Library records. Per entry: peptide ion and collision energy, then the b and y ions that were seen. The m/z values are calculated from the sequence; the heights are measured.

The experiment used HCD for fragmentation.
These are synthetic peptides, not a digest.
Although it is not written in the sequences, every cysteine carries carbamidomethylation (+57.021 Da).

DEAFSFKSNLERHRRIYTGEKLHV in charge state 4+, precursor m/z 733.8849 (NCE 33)
[
#1 118.086 55 "y1"
#2 245.077 999 "b2"
#3 255.145 400 "y2"
#4 316.114 430 "b3"
#5 521.251 77 "b13 3+"
#6 703.387 89 "y17 3+"
#7 746.086 64 "y18 3+"
#8 795.108 90 "y19 3+"
#9 824.119 506 "y20 3+"
#10 855.770 128 "b21 3+"
#11 873.142 293 "y21 3+"
#12 896.821 260 "y22 3+"
#13 897.498 212 "y14 2+"
]

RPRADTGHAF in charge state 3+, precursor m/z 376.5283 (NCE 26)
[
#1 166.086 184 "y1"
#2 205.635 6 "b3 2+"
#3 237.123 134 "y2"
#4 254.161 5 "b2"
#5 298.667 91 "b5 2+"
#6 349.191 9 "b6 2+"
#7 374.182 12 "y3"
#8 377.701 205 "b7 2+"
#9 437.712 50 "y8 2+"
#10 446.231 999 "b8 2+"
#11 481.749 148 "b9 2+"
#12 486.238 24 "y9 2+"
#13 532.251 17 "y5"
#14 596.326 9 "b5"
#15 754.395 24 "b7"
]

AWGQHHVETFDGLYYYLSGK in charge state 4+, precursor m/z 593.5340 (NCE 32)
[
#1 147.113 58 "y1"
#2 204.134 111 "y2"
#3 258.124 58 "b2"
#4 284.160 21 "y5 2+"
#5 291.166 393 "y3"
#6 365.692 59 "y6 2+"
#7 404.250 327 "y4"
#8 408.699 6 "b7 2+"
#9 447.224 46 "y7 2+"
#10 473.220 47 "b8 2+"
#11 523.744 106 "b9 2+"
#12 567.314 552 "y5"
#13 580.263 24 "b5"
#14 597.278 51 "b10 2+"
#15 654.791 175 "b11 2+"
#16 683.302 999 "b12 2+"
#17 717.322 84 "b6"
#18 730.377 526 "y6"
#19 739.844 256 "b13 2+"
#20 816.390 53 "b7"
#21 821.376 69 "b14 2+"
#22 893.440 232 "y7"
#23 902.908 16 "b15 2+"
#24 945.433 57 "b8"
#25 1046.480 22 "b9"
#26 1193.549 8 "b10"
#27 1365.597 52 "b12"
#28 1478.681 18 "b13"
]

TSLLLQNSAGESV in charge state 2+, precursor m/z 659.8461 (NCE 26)
[
#1 118.086 209 "y1"
#2 189.087 154 "b2"
#3 205.118 999 "y2"
#4 302.171 318 "b3"
#5 415.255 347 "b4"
#6 462.219 107 "y5"
#7 528.339 186 "b5"
#8 549.251 130 "y6"
#9 656.398 153 "b6"
#10 663.294 257 "y7"
#11 791.353 299 "y8"
#12 857.473 124 "b8"
#13 904.437 166 "y9"
#14 1114.574 142 "b11"
]

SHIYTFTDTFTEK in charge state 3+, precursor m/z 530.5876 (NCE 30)
[
#1 147.113 518 "y1"
#2 225.098 683 "b2"
#3 276.155 88 "y2"
#4 338.182 655 "b3"
#5 377.203 510 "y3"
#6 501.246 336 "b4"
#7 524.271 398 "y4"
#8 602.293 561 "b5"
#9 625.319 650 "y5"
#10 740.346 999 "y6"
#11 749.362 166 "b6"
#12 841.394 887 "y7"
]

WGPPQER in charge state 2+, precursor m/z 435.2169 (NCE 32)
[
#1 175.119 165 "y1"
#2 244.108 103 "b2"
#3 265.140 176 "y4 2+"
#4 304.162 31 "y2"
#5 313.666 758 "y5 2+"
#6 341.161 23 "b3"
#7 342.177 6 "y6 2+"
#8 432.220 60 "y3"
#9 529.273 778 "y4"
#10 626.326 705 "y5"
#11 683.347 999 "y6"
]

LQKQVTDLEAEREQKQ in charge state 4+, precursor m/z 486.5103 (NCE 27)
[
#1 147.076 341 "y1"
#2 242.150 252 "b2"
#3 249.655 22 "b4 2+"
#4 275.171 88 "y2"
#5 299.190 70 "b5 2+"
#6 344.690 32 "y5 2+"
#7 349.713 130 "b6 2+"
#8 370.245 48 "b3"
#9 377.532 51 "y9 3+"
#10 403.230 44 "y3"
#11 407.227 138 "b7 2+"
#12 409.212 35 "y6 2+"
#13 415.874 7 "y10 3+"
#14 444.730 320 "y7 2+"
#15 449.556 68 "y11 3+"
#16 463.769 34 "b8 2+"
#17 498.303 201 "b4"
#18 509.252 595 "y8 2+"
#19 514.270 22 "b13 3+"
#20 525.265 17 "y13 3+"
#21 528.290 14 "b9 2+"
#22 532.273 9 "y4"
#23 556.957 24 "b14 3+"
#24 565.794 677 "y9 2+"
#25 567.964 708 "y14 3+"
#26 597.372 105 "b5"
#27 610.650 240 "y15 3+"
#28 623.307 999 "y10 2+"
#29 673.831 617 "y11 2+"
#30 688.374 41 "y5"
#31 698.420 18 "b6"
#32 723.365 160 "y12 2+"
#33 770.902 14 "b13 2+"
#34 787.394 144 "y13 2+"
#35 813.446 73 "b7"
#36 817.416 37 "y6"
#37 834.931 23 "b14 2+"
#38 888.453 75 "y7"
#39 1017.496 44 "y8"
#40 1130.580 8 "y9"
#41 1346.655 8 "y11"
]